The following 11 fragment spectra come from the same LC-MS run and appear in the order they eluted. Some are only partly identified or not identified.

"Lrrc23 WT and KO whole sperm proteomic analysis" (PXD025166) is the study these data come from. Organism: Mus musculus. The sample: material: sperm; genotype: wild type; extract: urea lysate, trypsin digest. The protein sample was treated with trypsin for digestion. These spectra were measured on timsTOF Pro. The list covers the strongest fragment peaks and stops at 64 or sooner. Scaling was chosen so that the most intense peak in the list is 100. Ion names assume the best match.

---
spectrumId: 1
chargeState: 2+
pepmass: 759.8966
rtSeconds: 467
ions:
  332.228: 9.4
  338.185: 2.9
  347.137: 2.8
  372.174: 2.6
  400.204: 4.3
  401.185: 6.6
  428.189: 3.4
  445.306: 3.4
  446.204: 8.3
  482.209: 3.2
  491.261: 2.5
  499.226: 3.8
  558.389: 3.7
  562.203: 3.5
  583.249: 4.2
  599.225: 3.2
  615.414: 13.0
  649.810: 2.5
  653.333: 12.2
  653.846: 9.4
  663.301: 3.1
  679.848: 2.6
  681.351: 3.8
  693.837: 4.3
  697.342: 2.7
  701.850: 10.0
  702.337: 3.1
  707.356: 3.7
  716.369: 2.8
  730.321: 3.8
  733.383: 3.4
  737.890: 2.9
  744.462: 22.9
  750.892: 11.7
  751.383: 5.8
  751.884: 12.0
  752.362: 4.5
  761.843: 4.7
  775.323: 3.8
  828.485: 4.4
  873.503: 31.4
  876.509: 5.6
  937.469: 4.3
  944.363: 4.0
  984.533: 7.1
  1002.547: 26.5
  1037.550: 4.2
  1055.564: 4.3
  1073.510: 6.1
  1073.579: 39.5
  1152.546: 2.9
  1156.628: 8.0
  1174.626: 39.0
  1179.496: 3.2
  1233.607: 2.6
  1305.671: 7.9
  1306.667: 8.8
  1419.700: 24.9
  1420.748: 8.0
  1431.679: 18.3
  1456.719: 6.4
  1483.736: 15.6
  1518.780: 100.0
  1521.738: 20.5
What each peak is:
m/z 332.23: y2
m/z 445.31: y3
m/z 558.39: y4
m/z 615.41: y5
m/z 744.46: y6
m/z 873.50: y7
m/z 1002.55: y8
m/z 1073.58: y9
m/z 1174.63: y10
m/z 1305.67: y11
m/z 653.33: y11^2
m/z 1419.70: y12
m/z 446.20: b4
m/z 775.32: b7
m/z 984.53: y8-H2O
m/z 1055.56: y9-H2O
m/z 1156.63: y10-H2O
m/z 701.85: y12-NH3^2
m/z 428.19: b4-H2O
m/z 499.23: b5-H2O
m/z 944.36: b9-NH3
m/z 750.89: prec-H2O^2
m/z 751.38: prec-NH3^2
m/z 1518.78: prec
m/z 347.14: NMT internal
m/z 1306.67: y11+i
Call: VNMTAEEEGLLK[+57.0215]K (confidence 0.70); or VNMTAEEEGLLKK[+57.0215] (confidence 0.05)
Too few site-determining ions to place the modification firmly.

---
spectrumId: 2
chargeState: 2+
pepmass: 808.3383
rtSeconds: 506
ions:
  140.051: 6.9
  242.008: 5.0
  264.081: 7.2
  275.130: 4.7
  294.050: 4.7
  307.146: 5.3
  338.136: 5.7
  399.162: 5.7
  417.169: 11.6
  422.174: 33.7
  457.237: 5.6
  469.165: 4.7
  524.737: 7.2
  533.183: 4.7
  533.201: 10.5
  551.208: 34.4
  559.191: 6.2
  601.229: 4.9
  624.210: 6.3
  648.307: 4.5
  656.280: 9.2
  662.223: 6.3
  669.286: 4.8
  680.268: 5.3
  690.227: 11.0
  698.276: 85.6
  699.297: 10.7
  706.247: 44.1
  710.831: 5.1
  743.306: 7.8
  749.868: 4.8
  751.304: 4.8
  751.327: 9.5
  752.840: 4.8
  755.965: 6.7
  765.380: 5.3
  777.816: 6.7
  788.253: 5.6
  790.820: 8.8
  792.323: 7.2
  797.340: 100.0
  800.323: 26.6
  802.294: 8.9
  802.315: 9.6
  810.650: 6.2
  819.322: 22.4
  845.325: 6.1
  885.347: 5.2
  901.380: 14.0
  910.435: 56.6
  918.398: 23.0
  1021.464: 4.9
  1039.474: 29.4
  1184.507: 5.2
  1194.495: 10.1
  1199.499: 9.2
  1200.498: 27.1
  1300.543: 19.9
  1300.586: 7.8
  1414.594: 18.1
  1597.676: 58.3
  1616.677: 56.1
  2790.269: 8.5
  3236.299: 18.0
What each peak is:
m/z 307.15: y2
m/z 422.17: y3
m/z 551.21: y4
m/z 698.28: y5
m/z 797.34: y6
m/z 910.44: y7
m/z 1039.47: y8
m/z 1199.50: y9
m/z 1300.54: y10
m/z 1414.59: y11
m/z 751.33: y12^2
m/z 417.17: b4
m/z 706.25: b6
m/z 819.32: b7
m/z 918.40: b8
m/z 1194.50: b10
m/z 533.20: y4-H2O
m/z 680.27: y5-H2O
m/z 1021.46: y8-H2O
m/z 699.30: y11-NH3^2
m/z 399.16: b4-H2O
m/z 559.19: b5-H2O
m/z 802.29: b7-NH3
m/z 901.38: b8-NH3
Call: [+57.0215]-GSNTC[+57.0215]ELVFEDC[+57.0215]K (confidence 0.90)

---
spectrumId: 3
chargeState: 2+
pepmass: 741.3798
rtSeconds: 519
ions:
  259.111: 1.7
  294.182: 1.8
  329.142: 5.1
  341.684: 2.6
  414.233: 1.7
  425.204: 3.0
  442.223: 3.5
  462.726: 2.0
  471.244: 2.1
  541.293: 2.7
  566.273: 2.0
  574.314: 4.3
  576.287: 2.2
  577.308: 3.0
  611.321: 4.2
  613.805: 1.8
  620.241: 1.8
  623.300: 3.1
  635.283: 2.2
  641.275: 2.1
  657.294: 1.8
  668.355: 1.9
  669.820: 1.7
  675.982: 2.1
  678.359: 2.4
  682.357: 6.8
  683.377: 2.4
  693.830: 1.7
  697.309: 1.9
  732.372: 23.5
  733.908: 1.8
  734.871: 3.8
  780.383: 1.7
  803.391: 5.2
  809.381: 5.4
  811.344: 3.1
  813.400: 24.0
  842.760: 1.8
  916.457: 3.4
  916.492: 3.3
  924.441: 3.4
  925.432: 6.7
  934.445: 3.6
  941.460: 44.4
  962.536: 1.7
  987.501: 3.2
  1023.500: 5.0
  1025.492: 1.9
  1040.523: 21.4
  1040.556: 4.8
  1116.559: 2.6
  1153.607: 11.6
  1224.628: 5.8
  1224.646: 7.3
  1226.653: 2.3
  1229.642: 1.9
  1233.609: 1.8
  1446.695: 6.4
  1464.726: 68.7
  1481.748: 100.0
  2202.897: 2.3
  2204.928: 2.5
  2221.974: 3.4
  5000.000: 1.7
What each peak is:
m/z 611.32: y4
m/z 682.36: y5
m/z 813.40: y6
m/z 941.46: y7
m/z 1040.52: y8
m/z 1153.61: y9
m/z 577.31: y9^2
m/z 1224.65: y10
m/z 329.14: b3
m/z 442.22: b4
m/z 541.29: b5
m/z 924.44: y7-NH3
m/z 462.73: y7-NH3^2
m/z 1023.50: y8-NH3
m/z 425.20: b4-NH3
m/z 414.23: a4
m/z 732.37: prec-H2O^2
m/z 1481.75: prec
Call: QEALVQMAH[+57.0215]LER (confidence 0.55); or QEALVQMAHLE[+57.0215]R (confidence 0.20)
Too few site-determining ions to place the modification firmly.

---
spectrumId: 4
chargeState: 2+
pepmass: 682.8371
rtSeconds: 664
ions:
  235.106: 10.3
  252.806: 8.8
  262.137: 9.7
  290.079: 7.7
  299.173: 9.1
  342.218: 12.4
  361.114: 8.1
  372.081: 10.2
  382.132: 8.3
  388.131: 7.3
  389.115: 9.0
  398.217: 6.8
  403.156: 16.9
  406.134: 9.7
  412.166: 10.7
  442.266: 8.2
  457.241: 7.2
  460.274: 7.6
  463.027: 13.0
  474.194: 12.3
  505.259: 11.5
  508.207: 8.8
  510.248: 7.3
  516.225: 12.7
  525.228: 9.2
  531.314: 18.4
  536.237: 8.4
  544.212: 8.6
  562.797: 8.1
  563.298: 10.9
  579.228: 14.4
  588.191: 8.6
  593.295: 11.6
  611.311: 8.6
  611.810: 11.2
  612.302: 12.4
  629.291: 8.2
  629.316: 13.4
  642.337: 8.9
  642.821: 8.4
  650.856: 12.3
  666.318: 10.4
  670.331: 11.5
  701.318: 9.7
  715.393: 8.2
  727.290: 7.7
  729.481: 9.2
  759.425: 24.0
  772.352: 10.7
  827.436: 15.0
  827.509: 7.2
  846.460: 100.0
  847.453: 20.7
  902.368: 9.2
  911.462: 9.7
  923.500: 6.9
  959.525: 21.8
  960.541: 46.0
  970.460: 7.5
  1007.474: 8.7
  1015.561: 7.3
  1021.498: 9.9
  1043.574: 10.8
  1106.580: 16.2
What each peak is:
m/z 460.27: y4
m/z 531.31: y5
m/z 759.43: y7
m/z 846.46: y8
m/z 959.53: y9
m/z 1106.58: y10
m/z 406.13: b3
m/z 442.27: y4-H2O
m/z 388.13: b3-H2O
m/z 389.12: b3-NH3
Call: [+57.0215]-SNM[+15.9949]ISDLAELAK (confidence 0.55)

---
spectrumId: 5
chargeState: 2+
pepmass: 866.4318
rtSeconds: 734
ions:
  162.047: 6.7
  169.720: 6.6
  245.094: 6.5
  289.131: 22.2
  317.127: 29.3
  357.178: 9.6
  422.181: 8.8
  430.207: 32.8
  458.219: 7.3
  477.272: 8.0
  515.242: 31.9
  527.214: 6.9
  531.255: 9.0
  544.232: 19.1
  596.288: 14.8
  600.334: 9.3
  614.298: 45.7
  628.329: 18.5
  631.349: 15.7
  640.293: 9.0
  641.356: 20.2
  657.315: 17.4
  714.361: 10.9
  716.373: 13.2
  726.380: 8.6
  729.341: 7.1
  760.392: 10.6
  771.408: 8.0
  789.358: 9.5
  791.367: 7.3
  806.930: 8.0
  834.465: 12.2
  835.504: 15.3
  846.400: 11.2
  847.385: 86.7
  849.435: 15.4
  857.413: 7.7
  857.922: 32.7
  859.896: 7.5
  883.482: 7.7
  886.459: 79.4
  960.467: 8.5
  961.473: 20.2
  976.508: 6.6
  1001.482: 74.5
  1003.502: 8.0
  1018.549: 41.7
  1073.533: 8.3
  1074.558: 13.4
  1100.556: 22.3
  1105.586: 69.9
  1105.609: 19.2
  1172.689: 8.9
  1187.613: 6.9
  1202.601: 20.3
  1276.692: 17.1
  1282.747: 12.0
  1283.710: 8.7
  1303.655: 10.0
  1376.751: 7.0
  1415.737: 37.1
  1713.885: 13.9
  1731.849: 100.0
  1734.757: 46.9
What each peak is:
m/z 886.46: y8
m/z 1001.48: y9
m/z 1100.56: y10
m/z 1415.74: y13
m/z 317.13: b2
m/z 430.21: b3
m/z 531.26: b4
m/z 846.40: b7
m/z 771.41: y7-H2O
m/z 614.30: b5-H2O
m/z 289.13: a2
m/z 857.41: prec-H2O^2
m/z 857.92: prec-NH3^2
m/z 1731.85: prec
Call: [+57.0215]-C[+57.0215]VLTTVDPDTGIIDR (confidence 0.40)

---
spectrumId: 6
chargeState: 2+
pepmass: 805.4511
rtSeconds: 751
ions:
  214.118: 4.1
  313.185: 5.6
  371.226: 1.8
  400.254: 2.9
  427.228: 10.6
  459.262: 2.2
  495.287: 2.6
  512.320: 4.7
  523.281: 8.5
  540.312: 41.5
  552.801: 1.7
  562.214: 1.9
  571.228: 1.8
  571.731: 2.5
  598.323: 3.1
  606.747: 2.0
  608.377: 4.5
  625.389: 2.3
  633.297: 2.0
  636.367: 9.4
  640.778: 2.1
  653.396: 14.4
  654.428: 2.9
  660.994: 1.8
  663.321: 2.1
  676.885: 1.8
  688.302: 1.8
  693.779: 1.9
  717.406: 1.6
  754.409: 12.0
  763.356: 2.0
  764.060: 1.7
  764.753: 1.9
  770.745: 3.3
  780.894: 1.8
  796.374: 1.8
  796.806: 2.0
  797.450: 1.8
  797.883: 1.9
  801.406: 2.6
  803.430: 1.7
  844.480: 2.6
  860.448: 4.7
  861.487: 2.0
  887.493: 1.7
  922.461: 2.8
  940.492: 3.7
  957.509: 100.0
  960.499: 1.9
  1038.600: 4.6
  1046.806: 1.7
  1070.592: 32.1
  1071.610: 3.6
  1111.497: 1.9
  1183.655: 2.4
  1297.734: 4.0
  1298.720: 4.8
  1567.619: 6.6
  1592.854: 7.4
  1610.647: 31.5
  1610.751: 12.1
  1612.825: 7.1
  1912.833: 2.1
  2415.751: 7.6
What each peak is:
m/z 459.26: y4
m/z 803.43: y8
m/z 860.45: y9
m/z 957.51: y10
m/z 1070.59: y11
m/z 214.12: b2
m/z 313.19: b3
m/z 427.23: b4
m/z 540.31: b5
m/z 653.40: b6
m/z 523.28: b5-NH3
m/z 636.37: b6-NH3
m/z 512.32: a5
Call: [+57.0215]-GVVNILPGSGSLVGQR (confidence 0.70)

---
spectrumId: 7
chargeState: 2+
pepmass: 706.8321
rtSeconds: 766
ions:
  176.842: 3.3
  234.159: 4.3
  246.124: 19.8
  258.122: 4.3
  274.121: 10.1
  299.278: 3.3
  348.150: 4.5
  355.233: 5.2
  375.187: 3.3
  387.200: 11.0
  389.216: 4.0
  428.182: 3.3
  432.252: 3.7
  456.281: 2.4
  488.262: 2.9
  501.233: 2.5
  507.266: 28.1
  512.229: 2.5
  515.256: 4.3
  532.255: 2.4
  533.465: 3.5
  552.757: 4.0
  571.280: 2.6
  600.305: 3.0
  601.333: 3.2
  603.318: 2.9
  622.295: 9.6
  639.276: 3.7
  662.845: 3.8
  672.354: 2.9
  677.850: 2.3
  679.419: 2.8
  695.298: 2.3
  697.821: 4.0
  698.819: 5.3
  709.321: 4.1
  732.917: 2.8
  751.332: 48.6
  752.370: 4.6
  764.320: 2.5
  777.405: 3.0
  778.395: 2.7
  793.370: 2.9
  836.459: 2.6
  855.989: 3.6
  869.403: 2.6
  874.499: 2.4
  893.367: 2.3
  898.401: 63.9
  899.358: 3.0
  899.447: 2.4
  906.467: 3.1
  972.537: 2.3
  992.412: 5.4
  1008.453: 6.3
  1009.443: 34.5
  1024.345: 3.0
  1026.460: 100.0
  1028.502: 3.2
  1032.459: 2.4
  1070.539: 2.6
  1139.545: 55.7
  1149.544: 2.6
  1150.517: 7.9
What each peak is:
m/z 507.27: y4
m/z 622.30: y5
m/z 751.33: y6
m/z 898.40: y7
m/z 1026.46: y8
m/z 1139.55: y9
m/z 274.12: b2
m/z 387.20: b3
m/z 515.26: b4
m/z 1008.45: y8-H2O
m/z 1009.44: y8-NH3
m/z 246.12: a2
m/z 697.82: prec-H2O^2
m/z 355.23: LIQ internal
m/z 389.22: IQF internal
Call: C[+57.0215]LIQFEDFANR (confidence 0.99)
Peptide ends: one end was not made by the enzyme

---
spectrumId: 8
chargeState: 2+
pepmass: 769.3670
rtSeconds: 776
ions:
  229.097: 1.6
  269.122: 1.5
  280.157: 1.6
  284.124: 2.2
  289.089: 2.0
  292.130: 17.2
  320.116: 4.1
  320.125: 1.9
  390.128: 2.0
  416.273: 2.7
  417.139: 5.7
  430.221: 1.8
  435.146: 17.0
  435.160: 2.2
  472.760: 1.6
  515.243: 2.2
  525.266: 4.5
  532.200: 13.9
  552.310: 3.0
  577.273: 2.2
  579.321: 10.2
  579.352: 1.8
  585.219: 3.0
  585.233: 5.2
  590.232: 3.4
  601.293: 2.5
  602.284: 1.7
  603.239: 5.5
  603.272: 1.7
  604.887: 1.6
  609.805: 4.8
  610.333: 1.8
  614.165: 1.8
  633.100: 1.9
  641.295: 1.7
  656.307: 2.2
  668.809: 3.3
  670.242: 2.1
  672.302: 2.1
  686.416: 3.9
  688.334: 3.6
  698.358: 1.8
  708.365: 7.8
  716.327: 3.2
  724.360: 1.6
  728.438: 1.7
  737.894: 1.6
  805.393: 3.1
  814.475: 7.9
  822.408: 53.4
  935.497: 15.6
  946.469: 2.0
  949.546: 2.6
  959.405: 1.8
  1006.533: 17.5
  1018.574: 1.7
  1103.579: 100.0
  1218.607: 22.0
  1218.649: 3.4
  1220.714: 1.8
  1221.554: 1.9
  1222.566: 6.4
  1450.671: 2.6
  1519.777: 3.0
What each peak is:
m/z 579.32: y4
m/z 708.37: y5
m/z 822.41: y6
m/z 935.50: y7
m/z 1006.53: y8
m/z 1103.58: y9
m/z 1218.61: y10
m/z 609.81: y10^2
m/z 320.13: b2
m/z 435.15: b3
m/z 532.20: b4
m/z 603.24: b5
m/z 716.33: b6
m/z 959.41: b8
m/z 805.39: y6-NH3
m/z 601.29: y10-NH3^2
m/z 417.14: b3-H2O
m/z 585.23: b5-H2O
m/z 292.13: a2
m/z 284.12: DPA internal
m/z 525.27: PAINE internal
Call: [+57.0215]-DFDPAINEYLQR (confidence 0.60); or D[+57.0215]FDPAINEYLQR (confidence 0.10)
Too few site-determining ions to place the modification firmly.

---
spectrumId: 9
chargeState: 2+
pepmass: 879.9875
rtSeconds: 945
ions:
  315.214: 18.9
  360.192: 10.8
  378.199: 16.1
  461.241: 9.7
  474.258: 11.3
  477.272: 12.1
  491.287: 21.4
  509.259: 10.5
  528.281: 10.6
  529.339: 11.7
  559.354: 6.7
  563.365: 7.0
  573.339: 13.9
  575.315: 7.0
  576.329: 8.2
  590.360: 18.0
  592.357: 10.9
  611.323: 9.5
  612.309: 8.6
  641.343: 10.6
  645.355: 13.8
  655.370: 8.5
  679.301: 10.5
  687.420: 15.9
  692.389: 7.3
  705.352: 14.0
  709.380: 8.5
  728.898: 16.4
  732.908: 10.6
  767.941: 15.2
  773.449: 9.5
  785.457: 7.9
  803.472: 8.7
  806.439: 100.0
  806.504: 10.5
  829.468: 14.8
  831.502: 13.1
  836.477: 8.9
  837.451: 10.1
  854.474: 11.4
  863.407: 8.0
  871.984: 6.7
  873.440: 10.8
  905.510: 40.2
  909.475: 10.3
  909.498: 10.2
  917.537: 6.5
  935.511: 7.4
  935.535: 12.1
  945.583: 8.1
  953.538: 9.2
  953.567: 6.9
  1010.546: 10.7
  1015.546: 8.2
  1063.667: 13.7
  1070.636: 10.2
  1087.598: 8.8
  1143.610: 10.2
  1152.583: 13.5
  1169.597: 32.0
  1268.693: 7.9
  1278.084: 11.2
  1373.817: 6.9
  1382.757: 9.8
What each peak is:
m/z 709.38: y6
m/z 806.44: y7
m/z 905.51: y8
m/z 1268.69: y11
m/z 378.20: b3
m/z 491.29: b4
m/z 590.36: b5
m/z 854.47: b7
m/z 953.54: b8
m/z 1152.58: y10-NH3
m/z 732.91: y13-H2O^2
m/z 360.19: b3-H2O
m/z 935.54: b8-H2O
m/z 461.24: TYVP internal
m/z 477.27: YTLV internal
Call: LYTLVTYVPVTTFKN (confidence 0.90)
Peptide ends: one end was not made by the enzyme

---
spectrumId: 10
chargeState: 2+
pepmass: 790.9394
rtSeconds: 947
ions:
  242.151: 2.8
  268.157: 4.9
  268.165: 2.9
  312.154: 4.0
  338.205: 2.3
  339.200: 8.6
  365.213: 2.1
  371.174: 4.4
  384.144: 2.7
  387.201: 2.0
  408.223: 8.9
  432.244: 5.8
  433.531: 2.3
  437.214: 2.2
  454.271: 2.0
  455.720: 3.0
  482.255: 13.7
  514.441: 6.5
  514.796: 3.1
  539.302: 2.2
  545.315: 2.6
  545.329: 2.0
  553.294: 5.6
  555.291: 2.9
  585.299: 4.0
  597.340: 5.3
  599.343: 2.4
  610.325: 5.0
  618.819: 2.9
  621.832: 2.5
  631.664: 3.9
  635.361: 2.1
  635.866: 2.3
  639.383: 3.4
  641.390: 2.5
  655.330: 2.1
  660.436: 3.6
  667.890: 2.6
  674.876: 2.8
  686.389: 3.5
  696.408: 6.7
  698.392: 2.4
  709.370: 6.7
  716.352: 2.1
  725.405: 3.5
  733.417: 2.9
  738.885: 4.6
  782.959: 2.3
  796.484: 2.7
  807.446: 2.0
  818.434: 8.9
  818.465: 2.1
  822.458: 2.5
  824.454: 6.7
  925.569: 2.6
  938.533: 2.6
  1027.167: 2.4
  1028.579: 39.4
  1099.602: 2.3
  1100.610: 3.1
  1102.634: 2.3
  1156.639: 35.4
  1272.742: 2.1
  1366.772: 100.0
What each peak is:
m/z 432.24: y3
m/z 545.33: y4
m/z 818.43: y6
m/z 1028.58: y8
m/z 514.80: y8^2
m/z 1099.60: y9
m/z 1156.64: y10
m/z 635.36: y11^2
m/z 1366.77: y12
m/z 733.42: y13^2
m/z 312.15: b3
m/z 482.26: b5
m/z 553.29: b6
m/z 641.39: y5-NH3
m/z 674.88: y12-H2O^2
m/z 268.17: PLG internal
m/z 339.20: PLGA internal
m/z 371.17: PLC[+57.0215] internal
m/z 387.20: LC[+57.0215]I internal
m/z 597.34: PLC[+57.0215]II internal
m/z 696.41: PLC[+57.0215]IIV internal
m/z 635.87: y11^2+i
m/z 1100.61: y9+i
Call: DVPLGAPLC[+57.0215]IIVE[+57.0215]K (confidence 0.70); or DVPLGAPLC[+57.0215]IIVEK[+57.0215] (confidence 0.05)
Too few site-determining ions to place the modification firmly.

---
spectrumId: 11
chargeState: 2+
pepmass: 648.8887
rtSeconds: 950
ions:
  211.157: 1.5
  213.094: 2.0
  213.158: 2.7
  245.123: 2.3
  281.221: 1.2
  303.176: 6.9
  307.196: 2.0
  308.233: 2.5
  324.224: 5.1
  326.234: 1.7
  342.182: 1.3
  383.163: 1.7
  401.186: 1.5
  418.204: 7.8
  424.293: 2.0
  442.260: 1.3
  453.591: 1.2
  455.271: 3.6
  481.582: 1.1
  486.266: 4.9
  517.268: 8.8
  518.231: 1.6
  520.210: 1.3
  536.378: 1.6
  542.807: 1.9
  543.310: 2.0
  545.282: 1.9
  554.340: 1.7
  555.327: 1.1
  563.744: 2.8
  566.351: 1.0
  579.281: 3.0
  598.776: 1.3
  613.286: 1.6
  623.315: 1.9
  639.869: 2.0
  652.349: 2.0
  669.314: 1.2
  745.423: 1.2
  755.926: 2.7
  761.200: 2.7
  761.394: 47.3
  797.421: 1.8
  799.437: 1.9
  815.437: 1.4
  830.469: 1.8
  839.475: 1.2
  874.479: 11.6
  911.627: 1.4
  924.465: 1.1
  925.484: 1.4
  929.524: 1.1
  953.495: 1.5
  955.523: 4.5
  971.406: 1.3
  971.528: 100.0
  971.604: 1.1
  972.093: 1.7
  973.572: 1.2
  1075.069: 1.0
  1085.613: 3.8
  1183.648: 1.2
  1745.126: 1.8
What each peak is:
m/z 303.18: y3
m/z 418.20: y4
m/z 517.27: y5
m/z 761.39: y7
m/z 874.48: y8
m/z 971.53: y9
m/z 486.27: y9^2
m/z 542.81: y10^2
m/z 213.16: b2
m/z 536.38: b5
m/z 308.23: b3-H2O
m/z 639.87: prec-H2O^2
m/z 324.22: LIP internal
m/z 543.31: y10^2+i
Call: VLIPIIMVN[+0.9840]GAR (confidence 0.99)